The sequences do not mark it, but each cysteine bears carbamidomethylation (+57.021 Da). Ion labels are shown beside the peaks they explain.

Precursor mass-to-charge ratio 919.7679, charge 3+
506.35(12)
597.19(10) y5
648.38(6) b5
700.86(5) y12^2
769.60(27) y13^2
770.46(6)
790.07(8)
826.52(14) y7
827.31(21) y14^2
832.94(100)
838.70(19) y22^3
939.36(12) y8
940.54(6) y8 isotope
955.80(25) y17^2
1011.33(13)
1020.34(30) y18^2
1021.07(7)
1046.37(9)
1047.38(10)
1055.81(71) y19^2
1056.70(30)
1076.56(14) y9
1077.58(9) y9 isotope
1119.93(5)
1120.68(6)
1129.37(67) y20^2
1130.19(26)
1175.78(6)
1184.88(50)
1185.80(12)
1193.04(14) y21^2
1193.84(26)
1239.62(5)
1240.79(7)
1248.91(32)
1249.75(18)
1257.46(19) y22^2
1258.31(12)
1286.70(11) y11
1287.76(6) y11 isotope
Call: MIQQFAELSGDHNPIHLNDEYASK
Reliability: very strong
Modified residues: none
Molecular formula: C120H181N33O40S
Mass error: -1.7 ppm
Bond coverage: 14 of 23
Source protein: Protein dehydratase (B9G79_14660, A0A1Z3NB62)
Protein's organism: Bdellovibrio bacteriovorus
Neutral mass: 2756.282 Da
Residues whose order the peaks leave open: M1-I2, L8-G10, P14-I15, N18-D19, E20-K24

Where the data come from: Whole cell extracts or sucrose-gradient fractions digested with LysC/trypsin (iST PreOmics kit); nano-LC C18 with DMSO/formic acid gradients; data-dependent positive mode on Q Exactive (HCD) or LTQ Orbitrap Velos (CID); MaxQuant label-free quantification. Conditions of this sample: organism: Bdellovibrio bacteriovorus; material: cells; extract: sucrose gradient top fraction (soluble cytosolic proteins); method: LTQ Orbitrap Velos, CID, 120 min stepped gradient. Proteolysis was carried out with trypsin. The technique used to fragment the peptides was CID. Fragments were measured at unit resolution, so match them within 0.5 m/z.